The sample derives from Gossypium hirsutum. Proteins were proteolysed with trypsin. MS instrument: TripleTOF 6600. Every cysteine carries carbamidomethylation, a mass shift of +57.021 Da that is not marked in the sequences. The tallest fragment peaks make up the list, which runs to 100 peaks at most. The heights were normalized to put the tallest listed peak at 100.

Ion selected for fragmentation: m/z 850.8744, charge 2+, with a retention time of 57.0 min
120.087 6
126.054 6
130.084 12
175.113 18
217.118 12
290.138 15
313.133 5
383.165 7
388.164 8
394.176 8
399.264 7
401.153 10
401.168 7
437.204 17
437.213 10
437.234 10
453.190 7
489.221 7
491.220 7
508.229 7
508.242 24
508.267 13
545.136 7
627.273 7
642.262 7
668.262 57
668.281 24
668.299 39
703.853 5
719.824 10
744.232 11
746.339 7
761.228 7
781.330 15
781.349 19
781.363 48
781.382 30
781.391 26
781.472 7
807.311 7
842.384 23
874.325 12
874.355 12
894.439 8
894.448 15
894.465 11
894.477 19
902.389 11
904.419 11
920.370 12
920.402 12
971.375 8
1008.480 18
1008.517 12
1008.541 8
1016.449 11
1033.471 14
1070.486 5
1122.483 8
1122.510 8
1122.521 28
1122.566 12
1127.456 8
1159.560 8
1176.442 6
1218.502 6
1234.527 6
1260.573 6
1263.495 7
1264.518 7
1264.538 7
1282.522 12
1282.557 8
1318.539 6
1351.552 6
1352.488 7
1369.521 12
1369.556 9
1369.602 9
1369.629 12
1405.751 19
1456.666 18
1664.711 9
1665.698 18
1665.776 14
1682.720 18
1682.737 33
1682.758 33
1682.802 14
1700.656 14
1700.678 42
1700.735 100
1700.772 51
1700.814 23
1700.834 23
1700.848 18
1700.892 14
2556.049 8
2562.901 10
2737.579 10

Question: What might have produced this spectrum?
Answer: [Dimethyl]-ESSSCNNLLCAFDR 0.90

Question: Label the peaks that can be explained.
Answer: 130.084 a1 | 217.118 a2 | 401.168 b4-18 | 437.213 y3 | 491.220 y4-17 | 508.242 y4 | 668.281 y5 | 719.824 y12-18^2 | 781.363 y6 | 894.448 y7 | 920.370 b8 | 1008.480 y8 | 1016.449 b9-17 | 1033.471 b9 | 1122.521 y9 | 1264.538 b11 | 1282.557 y10 | 1369.602 y11 | 1700.735 precursor

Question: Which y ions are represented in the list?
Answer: y3, y4, y5, y6, y7, y8, y9, y10 and y11.